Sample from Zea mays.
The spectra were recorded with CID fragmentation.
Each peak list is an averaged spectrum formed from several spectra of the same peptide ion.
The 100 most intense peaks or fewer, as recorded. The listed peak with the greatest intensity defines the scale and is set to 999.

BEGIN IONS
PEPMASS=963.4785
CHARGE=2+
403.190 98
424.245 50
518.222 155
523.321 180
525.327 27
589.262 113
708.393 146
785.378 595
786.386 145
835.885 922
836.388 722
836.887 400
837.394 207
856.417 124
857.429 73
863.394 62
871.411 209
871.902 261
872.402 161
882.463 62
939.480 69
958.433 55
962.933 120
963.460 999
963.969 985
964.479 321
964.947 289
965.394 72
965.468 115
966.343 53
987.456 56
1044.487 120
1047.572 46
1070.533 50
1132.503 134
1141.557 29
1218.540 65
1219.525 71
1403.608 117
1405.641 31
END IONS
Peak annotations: y3 +NNR 403.190, y4 +N[+0.9840] 518.222, y5 +A 589.262, y7 +PV 785.378, y8 +A 856.417, y9 +M 987.456, y10 +G 1044.487, y12 +SS 1218.540, y14 +GQ 1403.608, y17^2 +PAV 835.885, y18^2 +A 871.411, b5 424.245, b6 +V 523.321, b8 +GQ 708.393, b10 +SS 882.463, b11 +G 939.480, b12 +M 1070.533, b13 +A 1141.557, p^2 963.460, y7 isotope 786.386, y17^2 isotope 836.388, y17^2 2nd isotope 836.887, y17^2 3rd isotope 837.394, y8 isotope 857.429, y18^2 isotope 871.902, y18^2 2nd isotope 872.402, p^2 isotope 963.969, p^2 2nd isotope 964.479, y12 isotope 1219.525
Ranking:
1) AIAPAVGQSSGMAPVAN[+0.9840]NNR, probability 0.55
2) AIAPAVGQSSGMAPVANNN[+0.9840]R, probability 0.25
3) AIAPAVGQSSGMAPVANN[+0.9840]NR, probability 0.15
These differ only in where the modification sits.